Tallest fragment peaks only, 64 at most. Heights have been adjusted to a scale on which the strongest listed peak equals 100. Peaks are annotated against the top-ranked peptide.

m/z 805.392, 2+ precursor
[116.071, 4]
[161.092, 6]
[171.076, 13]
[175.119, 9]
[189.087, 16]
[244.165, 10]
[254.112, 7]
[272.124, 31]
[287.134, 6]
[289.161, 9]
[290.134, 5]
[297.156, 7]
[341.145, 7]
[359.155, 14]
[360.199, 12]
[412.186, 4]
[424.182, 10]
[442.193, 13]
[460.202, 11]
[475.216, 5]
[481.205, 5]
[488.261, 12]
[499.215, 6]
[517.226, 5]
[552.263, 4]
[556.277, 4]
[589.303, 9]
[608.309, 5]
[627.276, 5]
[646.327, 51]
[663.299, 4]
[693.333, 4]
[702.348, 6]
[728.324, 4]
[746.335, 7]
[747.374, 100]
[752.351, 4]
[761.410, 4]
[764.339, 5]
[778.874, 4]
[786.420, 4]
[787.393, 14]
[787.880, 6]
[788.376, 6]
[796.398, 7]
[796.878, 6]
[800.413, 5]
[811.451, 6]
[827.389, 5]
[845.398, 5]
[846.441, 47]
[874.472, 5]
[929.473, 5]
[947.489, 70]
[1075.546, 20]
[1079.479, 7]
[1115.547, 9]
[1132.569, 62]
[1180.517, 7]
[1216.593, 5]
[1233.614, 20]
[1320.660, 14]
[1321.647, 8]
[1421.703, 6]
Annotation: {"747.37": "y7", "947.49": "y9", "1132.57": "y11", "646.33": "y6", "846.44": "y8", "272.12": "b3-H2O", "1233.61": "y12", "1075.55": "y10", "189.09": "b2", "1320.66": "y13", "359.16": "b4-H2O", "171.08": "b2-H2O", "488.26": "y4", "360.20": "y3", "460.20": "b5-H2O", "589.30": "y5", "175.12": "y1", "1115.55": "y11-NH3", "289.16": "y2", "746.34": "b8-H2O", "161.09": "a2", "702.35": "y14-H2O++", "287.13": "int. TGQ", "1421.70": "y14", "796.88": "p-NH3++", "517.23": "b6-H2O", "764.34": "b8", "290.13": "b3", "929.47": "y9-H2O", "608.31": "y12-H2O++", "1216.59": "y12-NH3", "845.40": "b9-H2O", "663.30": "b7"}
Putative peptide: STTSTGQTVTGTQANR (0.99)
Share of listed intensity explained: 76%; Cleavages seen: 14 of 15; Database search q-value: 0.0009; Peptide ends: one end was not made by the enzyme; Order not fixed by the main ion series: S1-T2

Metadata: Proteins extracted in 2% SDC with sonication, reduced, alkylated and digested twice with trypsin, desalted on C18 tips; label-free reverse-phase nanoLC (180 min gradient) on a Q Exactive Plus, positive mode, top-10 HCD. Conditions of this sample: organism: Synechococcus; treatment: cyanophage infection. Protein digestion was performed with trypsin. Fragmentation was done with HCD.